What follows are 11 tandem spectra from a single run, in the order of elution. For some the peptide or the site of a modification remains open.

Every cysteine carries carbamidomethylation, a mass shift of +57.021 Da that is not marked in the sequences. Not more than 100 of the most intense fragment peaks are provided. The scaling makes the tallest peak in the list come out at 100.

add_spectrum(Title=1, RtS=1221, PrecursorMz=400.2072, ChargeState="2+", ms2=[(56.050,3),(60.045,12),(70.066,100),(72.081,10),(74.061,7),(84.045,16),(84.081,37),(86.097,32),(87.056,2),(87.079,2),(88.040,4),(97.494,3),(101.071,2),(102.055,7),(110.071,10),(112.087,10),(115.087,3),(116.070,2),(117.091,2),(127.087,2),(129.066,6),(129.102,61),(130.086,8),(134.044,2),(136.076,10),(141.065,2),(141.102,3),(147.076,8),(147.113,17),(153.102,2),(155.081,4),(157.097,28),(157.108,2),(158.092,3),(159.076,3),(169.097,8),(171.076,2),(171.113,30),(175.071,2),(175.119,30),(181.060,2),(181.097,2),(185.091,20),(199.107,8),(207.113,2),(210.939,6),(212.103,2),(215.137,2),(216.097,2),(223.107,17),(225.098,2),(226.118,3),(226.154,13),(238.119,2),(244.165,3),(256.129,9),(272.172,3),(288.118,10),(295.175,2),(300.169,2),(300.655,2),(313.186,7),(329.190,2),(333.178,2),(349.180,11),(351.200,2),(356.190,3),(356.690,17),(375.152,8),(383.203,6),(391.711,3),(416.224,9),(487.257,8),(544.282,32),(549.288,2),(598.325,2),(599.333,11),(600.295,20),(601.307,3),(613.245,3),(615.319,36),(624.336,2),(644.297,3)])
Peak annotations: 175.119 y1+ +R | 272.172 y2+ +P | 329.190 y3+ +G | 416.224 y4+ +S | 487.257 y5+ +A | 544.282 y6+ +G | 615.319 y7+ +A | 356.690 y8++ +P | 185.091 b2+ +SP | 256.129 b3+ +A | 157.108 y1-H2O+ | 158.092 y1-NH3+ | 238.119 b3-H2O+ | 60.045 a1+ | 157.097 a2+ | 216.097 int GAS | 226.118 int PAG | 70.066 imm P | 112.087 imm R-NH3
Peptide matches:
  SPAGASGPR [99%]

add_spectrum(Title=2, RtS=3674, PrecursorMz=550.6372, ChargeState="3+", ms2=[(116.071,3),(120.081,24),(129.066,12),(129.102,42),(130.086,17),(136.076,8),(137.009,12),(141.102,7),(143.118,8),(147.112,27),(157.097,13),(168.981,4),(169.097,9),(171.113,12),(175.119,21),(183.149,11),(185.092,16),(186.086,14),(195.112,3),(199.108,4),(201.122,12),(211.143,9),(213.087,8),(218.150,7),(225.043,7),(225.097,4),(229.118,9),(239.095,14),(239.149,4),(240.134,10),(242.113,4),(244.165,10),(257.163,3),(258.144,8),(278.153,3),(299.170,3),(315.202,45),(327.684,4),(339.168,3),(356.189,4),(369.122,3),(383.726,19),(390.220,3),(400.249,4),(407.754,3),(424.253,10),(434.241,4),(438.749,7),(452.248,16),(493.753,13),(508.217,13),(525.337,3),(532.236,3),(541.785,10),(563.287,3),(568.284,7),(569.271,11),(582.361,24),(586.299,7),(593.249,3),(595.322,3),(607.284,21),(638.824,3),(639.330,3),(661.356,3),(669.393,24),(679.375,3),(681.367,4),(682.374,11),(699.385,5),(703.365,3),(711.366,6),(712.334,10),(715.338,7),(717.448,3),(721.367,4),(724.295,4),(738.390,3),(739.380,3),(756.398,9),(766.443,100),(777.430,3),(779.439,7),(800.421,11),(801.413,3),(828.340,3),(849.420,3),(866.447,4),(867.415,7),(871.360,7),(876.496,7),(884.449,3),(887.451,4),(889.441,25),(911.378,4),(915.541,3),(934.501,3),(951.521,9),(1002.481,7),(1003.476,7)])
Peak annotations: 147.112 y1+ +K | 218.150 y2+ +A | 315.202 y3+ +P | 525.337 y5+ +PL | 582.361 y6+ +G | 669.393 y7+ +S | 766.443 y8+ +P | 383.726 y8++ | 951.521 y10+ +GQ | 257.163 b2+ +QK | 586.299 b6+ | 699.385 b7+ +L | 756.398 b8+ +G | 884.449 b9+ +Q | 563.287 b12++ +PSG | 129.102 y1-H2O+ | 130.086 y1-NH3+ | 201.122 y2-NH3+ | 876.496 y9-H2O+ | 438.749 y9-H2O++ | 934.501 y10-NH3+ | 239.149 b2-H2O+ | 240.134 b2-NH3+ | 120.081 b2-H2O++ | 568.284 b6-H2O+ | 569.271 b6-NH3+ | 681.367 b7-H2O+ | 738.390 b8-H2O+ | 739.380 b8-NH3+ | 866.447 b9-H2O+ | 141.102 int PA-CO | 143.118 int GL-CO | 157.097 int PS-CO | 169.097 int PA | 171.113 int GL | 183.149 int PL-CO | 185.092 int PS | 186.086 int QG | 211.143 int PL | 242.113 int PSG | 299.170 int QGL | 339.168 int PSGP | 452.248 int PSGPL
Peptide matches:
  QKGSQGLGQPSGPLPAK [99%]

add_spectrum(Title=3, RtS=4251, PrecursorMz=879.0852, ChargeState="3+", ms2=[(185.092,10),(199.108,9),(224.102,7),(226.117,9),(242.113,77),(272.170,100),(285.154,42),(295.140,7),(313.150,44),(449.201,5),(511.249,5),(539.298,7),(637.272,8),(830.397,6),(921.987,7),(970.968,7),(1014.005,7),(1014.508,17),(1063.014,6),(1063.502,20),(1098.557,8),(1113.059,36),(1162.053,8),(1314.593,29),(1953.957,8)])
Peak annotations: 272.170 y2+ +PR | 637.272 y5+ +PST[+79.9663] | 970.968 y17++ | 1063.014 y19++ +PS | 1162.053 y21++ +PT | 185.092 b2+ +SP | 242.113 b3+ +G | 313.150 b4+ +A | 511.249 b6+ +PT | 539.298 y5-H3PO4+ | 921.987 y17-H3PO4++ | 1014.005 y19-H3PO4++ | 1113.059 y21-H3PO4++ | 224.102 b3-H2O+ | 295.140 b4-H2O+ | 285.154 a4+ | 199.108 int PT | 226.117 int PGA | 1014.508 y19-H3PO4++ 13C
Peptide matches:
  SPGAPTPSPMVAQGTQTPHRPST[+79.9663]PR [75%]
  SPGAPTPSPMVAQGTQTPHRPS[+79.9663]TPR [10%]

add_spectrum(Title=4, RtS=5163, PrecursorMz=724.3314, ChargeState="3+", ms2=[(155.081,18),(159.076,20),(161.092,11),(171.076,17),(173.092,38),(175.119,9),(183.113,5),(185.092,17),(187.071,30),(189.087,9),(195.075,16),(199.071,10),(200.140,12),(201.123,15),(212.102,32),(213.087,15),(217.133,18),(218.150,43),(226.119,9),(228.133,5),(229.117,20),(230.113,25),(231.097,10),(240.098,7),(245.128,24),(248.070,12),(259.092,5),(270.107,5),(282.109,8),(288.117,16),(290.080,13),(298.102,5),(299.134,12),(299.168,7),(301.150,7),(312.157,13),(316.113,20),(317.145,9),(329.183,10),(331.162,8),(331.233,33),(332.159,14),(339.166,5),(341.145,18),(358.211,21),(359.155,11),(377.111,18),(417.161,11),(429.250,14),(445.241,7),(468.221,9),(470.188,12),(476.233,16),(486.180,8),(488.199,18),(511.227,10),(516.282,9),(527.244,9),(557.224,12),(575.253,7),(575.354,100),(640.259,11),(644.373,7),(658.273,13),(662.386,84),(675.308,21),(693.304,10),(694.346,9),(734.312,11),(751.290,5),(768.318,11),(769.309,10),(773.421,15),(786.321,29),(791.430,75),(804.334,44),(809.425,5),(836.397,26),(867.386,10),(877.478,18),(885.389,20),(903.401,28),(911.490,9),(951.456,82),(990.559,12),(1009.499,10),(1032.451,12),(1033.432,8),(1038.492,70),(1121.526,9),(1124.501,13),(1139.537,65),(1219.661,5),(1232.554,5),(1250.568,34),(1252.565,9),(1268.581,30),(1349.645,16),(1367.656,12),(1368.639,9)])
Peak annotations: 218.150 y2+ +AK | 331.233 y3+ +L | 575.354 y5+ +PF | 662.386 y6+ +S | 791.430 y7+ +E | 951.456 y8+ +C | 476.233 y8++ | 1038.492 y9+ +S | 1139.537 y10+ +T | 1268.581 y11+ +E | 1367.656 y12+ +V | 173.092 b2+ +AT | 230.113 b3+ +G | 359.155 b4+ +E | 488.199 b5+ +E | 804.334 b8+ +STQ | 903.401 b9+ +V | 1032.451 b10+ +E | 200.140 y2-H2O+ | 201.123 y2-NH3+ | 644.373 y6-H2O+ | 773.421 y7-H2O+ | 1121.526 y10-H2O+ | 1250.568 y11-H2O+ | 1349.645 y12-H2O+ | 155.081 b2-H2O+ | 212.102 b3-H2O+ | 341.145 b4-H2O+ | 470.188 b5-H2O+ | 557.224 b6-H2O+ | 658.273 b7-H2O+ | 786.321 b8-H2O+ | 885.389 b9-H2O+ | 331.162 a4+ | 159.076 int TG | 161.092 int ST-CO | 171.076 int ST-H2O | 185.092 int SP | 187.071 int GE | 189.087 int ST | 213.087 int ET-H2O | 217.133 int PF-CO | 228.133 int QV | 229.117 int VE | 231.097 int ET | 245.128 int PF | 248.070 int SC | 259.092 int EE | 270.107 int TGE-H2O | 288.117 int TGE | 290.080 int CE | 298.102 int GEE-H2O | 299.134 int STQ-H2O | 316.113 int GEE | 317.145 int STQ | 329.183 int TQV | 332.159 int SPF | 358.211 int PFL | 377.111 int SCE | 417.161 int TGEE | 429.250 int PFLA | 445.241 int SPFL
Peptide matches:
  ATGEESTQVETSCESPFLAK [99%]

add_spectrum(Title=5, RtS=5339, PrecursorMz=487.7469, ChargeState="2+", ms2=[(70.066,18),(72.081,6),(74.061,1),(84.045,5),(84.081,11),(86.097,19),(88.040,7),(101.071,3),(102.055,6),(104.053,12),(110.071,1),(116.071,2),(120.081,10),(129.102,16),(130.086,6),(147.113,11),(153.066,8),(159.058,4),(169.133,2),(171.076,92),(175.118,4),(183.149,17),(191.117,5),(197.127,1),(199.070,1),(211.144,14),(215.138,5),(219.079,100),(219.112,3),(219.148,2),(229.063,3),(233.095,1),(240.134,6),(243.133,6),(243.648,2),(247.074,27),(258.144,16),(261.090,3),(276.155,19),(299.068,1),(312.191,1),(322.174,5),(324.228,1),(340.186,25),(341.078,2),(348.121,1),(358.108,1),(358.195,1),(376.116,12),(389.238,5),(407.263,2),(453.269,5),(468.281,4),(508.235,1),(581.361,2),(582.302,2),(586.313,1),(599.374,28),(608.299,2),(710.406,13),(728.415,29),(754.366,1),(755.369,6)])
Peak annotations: 147.113 y1+ +K | 276.155 y2+ +E | 389.238 y3+ +I | 243.648 y4++ +P | 599.374 y5+ +L | 728.415 y6+ +E | 247.074 b2+ +DM | 376.116 b3+ +E | 129.102 y1-H2O+ | 130.086 y1-NH3+ | 258.144 y2-H2O+ | 468.281 y4-H2O+ | 581.361 y5-H2O+ | 710.406 y6-H2O+ | 229.063 b2-H2O+ | 358.108 b3-H2O+ | 88.040 a1+ | 219.079 a2+ | 348.121 a3+ | 183.149 int LP-CO | 211.144 int LP | 215.138 int EL-CO | 233.095 int ME-CO | 243.133 int EL | 261.090 int ME | 322.174 int ELP-H2O | 324.228 int LPI | 340.186 int ELP | 453.269 int ELPI | 70.066 imm P | 84.045 imm E-H2O | 84.081 imm K-NH3 | 86.097 imm L/I | 102.055 imm E | 104.053 imm M
Peptide matches:
  DMELPIEK [99%]

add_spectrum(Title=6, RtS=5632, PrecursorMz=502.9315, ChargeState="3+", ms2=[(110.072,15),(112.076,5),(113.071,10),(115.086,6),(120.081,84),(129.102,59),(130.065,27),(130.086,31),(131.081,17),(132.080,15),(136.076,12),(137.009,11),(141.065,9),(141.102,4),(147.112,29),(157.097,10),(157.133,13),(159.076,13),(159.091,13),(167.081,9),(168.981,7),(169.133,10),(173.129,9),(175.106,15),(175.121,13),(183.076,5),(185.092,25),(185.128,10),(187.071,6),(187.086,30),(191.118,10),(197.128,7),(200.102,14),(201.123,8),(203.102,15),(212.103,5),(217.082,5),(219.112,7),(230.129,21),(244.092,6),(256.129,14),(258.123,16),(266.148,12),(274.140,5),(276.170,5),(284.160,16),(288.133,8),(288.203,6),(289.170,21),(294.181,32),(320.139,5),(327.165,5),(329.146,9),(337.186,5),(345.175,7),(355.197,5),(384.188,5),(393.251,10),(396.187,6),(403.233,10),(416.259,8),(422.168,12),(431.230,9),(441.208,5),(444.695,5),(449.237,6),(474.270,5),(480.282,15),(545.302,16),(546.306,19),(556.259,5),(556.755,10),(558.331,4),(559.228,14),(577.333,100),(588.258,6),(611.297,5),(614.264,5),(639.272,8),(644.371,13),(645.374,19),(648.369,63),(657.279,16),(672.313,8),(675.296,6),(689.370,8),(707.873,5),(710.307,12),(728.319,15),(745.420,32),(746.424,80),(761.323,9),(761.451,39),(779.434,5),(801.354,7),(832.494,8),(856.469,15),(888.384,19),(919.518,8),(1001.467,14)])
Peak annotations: 147.112 y1+ +K | 294.181 y2+ +F | 393.251 y3+ +V | 197.128 y3++ | 480.282 y4+ +S | 577.333 y5+ +P | 289.170 y5++ | 648.369 y6+ +A | 761.451 y7+ +L | 832.494 y8+ +A | 919.518 y9+ +S | 203.102 b2+ +TT | 274.140 b3+ +A | 345.175 b4+ +A | 588.258 b7+ +GGE | 675.296 b8+ +S | 129.102 y1-H2O+ | 130.086 y1-NH3+ | 276.170 y2-H2O+ | 185.092 b2-H2O+ | 256.129 b3-H2O+ | 327.165 b4-H2O+ | 384.188 b5-H2O+ | 441.208 b6-H2O+ | 657.279 b8-H2O+ | 728.319 b9-H2O+ | 175.106 a2+ | 200.102 int AAG | 244.092 int GGE | 266.148 int PSV-H2O | 284.160 int PSV | 355.197 int APSV | 431.230 int PSVF | 120.081 imm F
Peptide matches:
  TTAAGGESALAPSVFK [99%]
Another precursor seems to contribute: AWTVEQLR/2 at m/z 501.77, with 258.123 b2+ | 288.203 y2+ | 416.259 y3+ | 545.302 y4+ | 644.371 y5+ | 745.420 y6+

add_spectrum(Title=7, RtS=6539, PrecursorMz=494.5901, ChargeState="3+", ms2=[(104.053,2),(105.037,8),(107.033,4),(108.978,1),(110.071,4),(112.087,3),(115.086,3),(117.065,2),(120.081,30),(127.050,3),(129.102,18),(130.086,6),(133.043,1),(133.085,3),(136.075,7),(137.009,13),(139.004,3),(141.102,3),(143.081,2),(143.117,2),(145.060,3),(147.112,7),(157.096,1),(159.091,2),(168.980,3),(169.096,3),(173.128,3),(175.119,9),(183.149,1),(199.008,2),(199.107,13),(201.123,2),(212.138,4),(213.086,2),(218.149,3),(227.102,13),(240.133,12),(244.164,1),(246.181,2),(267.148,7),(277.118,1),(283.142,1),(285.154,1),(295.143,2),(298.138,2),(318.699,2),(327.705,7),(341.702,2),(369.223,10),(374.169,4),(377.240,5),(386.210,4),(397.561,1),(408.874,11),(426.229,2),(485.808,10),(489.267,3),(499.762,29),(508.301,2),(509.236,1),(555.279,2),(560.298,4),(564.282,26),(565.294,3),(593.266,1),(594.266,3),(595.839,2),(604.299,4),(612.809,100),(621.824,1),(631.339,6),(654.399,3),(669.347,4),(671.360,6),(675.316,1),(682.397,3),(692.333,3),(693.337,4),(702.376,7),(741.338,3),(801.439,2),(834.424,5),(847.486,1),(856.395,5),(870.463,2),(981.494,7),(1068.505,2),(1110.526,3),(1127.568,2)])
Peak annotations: 175.119 y1+ +R | 369.223 y3+ +PP | 426.229 y6++ +YYR | 499.762 y7++ +F | 1127.568 y8+ +E | 564.282 y8++ | 612.809 y9++ +P | 408.874 y9+++ | 669.347 y10++ +L | 145.060 b2+ +GS | 508.301 y4-NH3+ | 671.360 y5-NH3+ | 834.424 y6-NH3+ | 981.494 y7-NH3+ | 1110.526 y8-NH3+ | 555.279 y8-H2O++ | 604.299 y9-NH3++ | 127.050 b2-H2O+ | 240.133 b3-H2O+ | 117.065 a2+ | 173.128 int SL-CO | 199.107 int PE-CO | 201.123 int SL | 227.102 int PE | 277.118 int EF | 374.169 int PEF | 856.395 int PEFYYR | 112.087 imm R-NH3 | 120.081 imm F | 136.075 imm Y
Peptide matches:
  GSLPEFYYRPPR [99%]

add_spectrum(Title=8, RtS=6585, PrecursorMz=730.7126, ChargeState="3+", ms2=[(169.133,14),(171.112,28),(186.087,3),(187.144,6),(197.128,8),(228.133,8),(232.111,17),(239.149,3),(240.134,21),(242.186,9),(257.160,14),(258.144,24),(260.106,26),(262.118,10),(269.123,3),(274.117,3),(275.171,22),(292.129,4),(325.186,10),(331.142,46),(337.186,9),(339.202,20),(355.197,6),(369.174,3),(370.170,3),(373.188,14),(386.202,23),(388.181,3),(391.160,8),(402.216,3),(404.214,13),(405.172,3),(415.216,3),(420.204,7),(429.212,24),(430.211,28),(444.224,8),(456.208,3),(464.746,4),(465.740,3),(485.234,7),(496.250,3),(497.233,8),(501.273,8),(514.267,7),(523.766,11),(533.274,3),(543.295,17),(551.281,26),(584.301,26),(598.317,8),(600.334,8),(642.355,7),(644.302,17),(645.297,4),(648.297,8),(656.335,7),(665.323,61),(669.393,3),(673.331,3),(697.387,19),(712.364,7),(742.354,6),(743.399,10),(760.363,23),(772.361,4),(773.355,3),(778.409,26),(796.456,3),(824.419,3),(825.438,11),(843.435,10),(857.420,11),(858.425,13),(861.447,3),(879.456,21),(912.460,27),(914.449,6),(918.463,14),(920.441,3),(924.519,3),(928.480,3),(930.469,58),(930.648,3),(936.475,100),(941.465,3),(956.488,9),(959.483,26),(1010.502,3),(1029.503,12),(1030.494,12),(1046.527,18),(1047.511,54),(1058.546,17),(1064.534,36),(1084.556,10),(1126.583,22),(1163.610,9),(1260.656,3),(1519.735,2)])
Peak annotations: 275.171 y2+ +QK | 404.214 y3+ +E | 551.281 y4+ +F | 665.323 y5+ +N | 778.409 y6+ +I | 879.456 y7+ +T | 936.475 y8+ +G | 1064.534 y9+ +Q | 1163.610 y10+ +V | 1260.656 y11+ +P | 1519.735 y14+ +GDS | 824.419 y15++ +K | 1010.502 y18++ +CVL | 171.112 b2+ +AV | 331.142 b3+ +C | 430.211 b4+ +V | 543.295 b5+ +L | 843.435 b8+ +KGD | 930.469 b9+ +S | 465.740 b9++ | 514.267 b10++ +P | 1126.583 b11+ +V | 656.335 b13++ +QG | 257.160 y2-H2O+ | 258.144 y2-NH3+ | 386.202 y3-H2O+ | 533.274 y4-H2O+ | 648.297 y5-NH3+ | 861.447 y7-H2O+ | 918.463 y8-H2O+ | 1046.527 y9-H2O+ | 1047.511 y9-NH3+ | 523.766 y9-H2O++ | 912.460 b9-H2O+ | 402.216 a4+ | 169.133 int PV-CO | 186.087 int QG | 197.128 int PV | 228.133 int VQ | 232.111 int VC-CO | 242.186 int LK | 260.106 int VC | 262.118 int NF | 325.186 int PVQ | 373.188 int CVL | 388.181 int KGDS | 391.160 int NFE
Peptide matches:
  AVCVLKGDSPVQGTINFEQK [99%]

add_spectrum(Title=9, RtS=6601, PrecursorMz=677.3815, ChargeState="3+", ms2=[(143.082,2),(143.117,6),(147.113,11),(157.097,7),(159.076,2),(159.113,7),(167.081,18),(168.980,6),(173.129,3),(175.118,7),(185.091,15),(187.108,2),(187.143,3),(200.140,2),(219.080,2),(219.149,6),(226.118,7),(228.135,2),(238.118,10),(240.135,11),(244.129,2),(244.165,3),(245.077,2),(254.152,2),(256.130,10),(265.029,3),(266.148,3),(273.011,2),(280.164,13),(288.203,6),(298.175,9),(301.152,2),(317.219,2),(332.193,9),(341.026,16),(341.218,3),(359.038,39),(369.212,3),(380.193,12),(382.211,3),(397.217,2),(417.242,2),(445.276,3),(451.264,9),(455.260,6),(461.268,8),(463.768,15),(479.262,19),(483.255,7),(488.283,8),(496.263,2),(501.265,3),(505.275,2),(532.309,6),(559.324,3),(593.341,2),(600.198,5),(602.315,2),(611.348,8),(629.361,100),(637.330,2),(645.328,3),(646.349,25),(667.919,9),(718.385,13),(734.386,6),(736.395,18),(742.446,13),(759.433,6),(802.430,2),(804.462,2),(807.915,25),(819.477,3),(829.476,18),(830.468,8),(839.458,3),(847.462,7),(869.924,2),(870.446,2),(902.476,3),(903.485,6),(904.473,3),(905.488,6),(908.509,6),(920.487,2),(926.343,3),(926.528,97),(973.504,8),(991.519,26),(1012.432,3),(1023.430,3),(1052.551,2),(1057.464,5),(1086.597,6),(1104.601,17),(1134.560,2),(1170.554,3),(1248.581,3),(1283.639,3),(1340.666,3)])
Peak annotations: 147.113 y1+ +K | 317.219 y3+ +GL | 159.113 y3++ | 461.268 y5+ +GS | 532.309 y6+ +A | 629.361 y7+ +P | 742.446 y8+ +L | 829.476 y9+ +S | 926.528 y10+ +P | 463.768 y10++ | 637.330 b6+ | 736.395 b7+ +V | 920.487 b9+ +PS | 991.519 b10+ +A | 496.263 b10++ | 1104.601 b11+ +L | 611.348 y7-H2O+ | 240.135 b2-H2O+ | 505.275 b5-H2O+ | 718.385 b7-H2O+ | 902.476 b9-H2O+ | 973.504 b10-H2O+ | 1086.597 b11-H2O+ | 157.097 int PS-CO | 159.076 int SA | 167.081 int PS-H2O | 185.091 int PS | 226.118 int PAG | 238.118 int PSA-H2O | 256.130 int PSA | 266.148 int PPA | 280.164 int LPS-H2O | 298.175 int LPS | 369.212 int PSAL | 380.193 int PPAN | 382.211 int PANV | 479.262 int PPANV | 483.255 int PAGSGL
Peptide matches:
  EKPPANVPSALPSLPAGSGLK [99%]

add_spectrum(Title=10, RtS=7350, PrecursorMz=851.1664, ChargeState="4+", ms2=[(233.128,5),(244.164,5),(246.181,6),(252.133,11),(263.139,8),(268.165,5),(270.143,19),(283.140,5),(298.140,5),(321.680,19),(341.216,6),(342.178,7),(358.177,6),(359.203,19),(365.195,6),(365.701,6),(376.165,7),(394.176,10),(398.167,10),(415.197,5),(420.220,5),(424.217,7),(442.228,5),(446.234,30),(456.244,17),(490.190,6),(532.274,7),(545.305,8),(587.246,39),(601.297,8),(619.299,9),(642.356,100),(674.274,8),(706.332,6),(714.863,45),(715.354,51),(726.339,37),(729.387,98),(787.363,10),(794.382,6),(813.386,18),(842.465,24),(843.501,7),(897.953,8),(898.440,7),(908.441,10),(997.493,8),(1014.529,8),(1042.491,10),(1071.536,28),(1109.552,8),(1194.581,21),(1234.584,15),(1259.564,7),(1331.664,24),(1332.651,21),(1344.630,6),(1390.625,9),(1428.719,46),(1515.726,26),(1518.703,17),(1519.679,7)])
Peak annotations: 359.203 y3+ +PSR | 446.234 y4+ +S | 545.305 y5+ +V | 642.356 y6+ +P | 321.680 y6++ | 729.387 y7+ +S | 365.195 y7++ | 842.465 y8+ +I | 1014.529 y10+ +GD | 1071.536 y11+ +G | 1234.584 y12+ +Y | 1331.664 y13+ +P | 1428.719 y14+ +P | 714.863 y14++ | 1515.726 y15+ +S | 442.228 b5+ | 706.332 b7+ +YT | 1390.625 b14+ | 1518.703 b15+ +Q | 342.178 y3-NH3+ | 997.493 y10-NH3+ | 424.217 b5-H2O+ | 1259.564 b13-H2O+ | 252.133 int PTA-H2O | 268.165 int PGL | 270.143 int PTA | 283.140 int PGQ | 358.177 int PPY | 398.167 int PGQD | 415.197 int PPYG | 456.244 int PTAVS | 490.190 int PYGGD | 532.274 int PGLYT | 587.246 int PPYGGD
Peptide matches:
  SSPGLYTSPGQDSLQPTAVSPPYGGDISPVSPSR [90%]

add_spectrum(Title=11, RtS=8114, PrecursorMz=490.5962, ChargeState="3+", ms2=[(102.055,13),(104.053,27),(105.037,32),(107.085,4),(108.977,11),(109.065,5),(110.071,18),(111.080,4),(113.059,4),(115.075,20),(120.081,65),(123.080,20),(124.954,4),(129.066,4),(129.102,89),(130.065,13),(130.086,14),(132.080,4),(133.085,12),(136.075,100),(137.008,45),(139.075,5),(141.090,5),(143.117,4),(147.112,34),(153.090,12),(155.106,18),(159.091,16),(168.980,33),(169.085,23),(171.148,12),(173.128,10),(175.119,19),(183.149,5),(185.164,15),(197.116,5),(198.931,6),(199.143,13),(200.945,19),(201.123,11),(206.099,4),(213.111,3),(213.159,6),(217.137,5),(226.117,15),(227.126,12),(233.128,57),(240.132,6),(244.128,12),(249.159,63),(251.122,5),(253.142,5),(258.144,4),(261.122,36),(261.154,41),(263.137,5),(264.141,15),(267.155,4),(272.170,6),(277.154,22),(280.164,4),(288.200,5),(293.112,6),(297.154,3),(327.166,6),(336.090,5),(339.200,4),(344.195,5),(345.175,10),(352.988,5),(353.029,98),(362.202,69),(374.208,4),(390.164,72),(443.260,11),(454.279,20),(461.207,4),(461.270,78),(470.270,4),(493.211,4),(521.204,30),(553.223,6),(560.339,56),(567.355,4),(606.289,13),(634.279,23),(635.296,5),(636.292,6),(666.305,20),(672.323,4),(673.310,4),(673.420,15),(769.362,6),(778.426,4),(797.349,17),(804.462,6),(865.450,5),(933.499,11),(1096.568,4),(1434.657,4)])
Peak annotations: 147.112 y1+ +K | 261.154 y2+ +N | 362.202 y3+ +T | 461.270 y4+ +V | 560.339 y5+ +V | 673.420 y6+ +L | 804.462 y7+ +M | 933.499 y8+ +E | 1096.568 y9+ +Y | 277.154 b2+ +IY | 374.208 b3+ +P | 666.305 b5+ +YE | 797.349 b6+ +M | 129.102 y1-H2O+ | 130.086 y1-NH3+ | 244.128 y2-NH3+ | 344.195 y3-H2O+ | 345.175 y3-NH3+ | 443.260 y4-H2O+ | 249.159 a2+ | 390.164 int PYE | 521.204 int PYEM | 553.223 int YPYE | 102.055 imm E | 104.053 imm M | 136.075 imm Y
Peptide matches:
  IYPYEMLVVTNK [99%]

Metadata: Species listed for the study: Macaca mulatta and Rattus norvegicus. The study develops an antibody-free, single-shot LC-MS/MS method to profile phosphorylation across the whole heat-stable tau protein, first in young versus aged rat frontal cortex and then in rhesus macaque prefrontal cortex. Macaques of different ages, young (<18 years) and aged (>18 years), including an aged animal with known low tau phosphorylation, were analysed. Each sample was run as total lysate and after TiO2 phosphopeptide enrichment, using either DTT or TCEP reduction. Sample conditions: material: dorsolateral prefrontal cortex; time: 25.3 years of age; age group: aged; extract: heat-stable fraction, total lysate (unenriched). The protease here was trypsin. Source instrument: Q Exactive.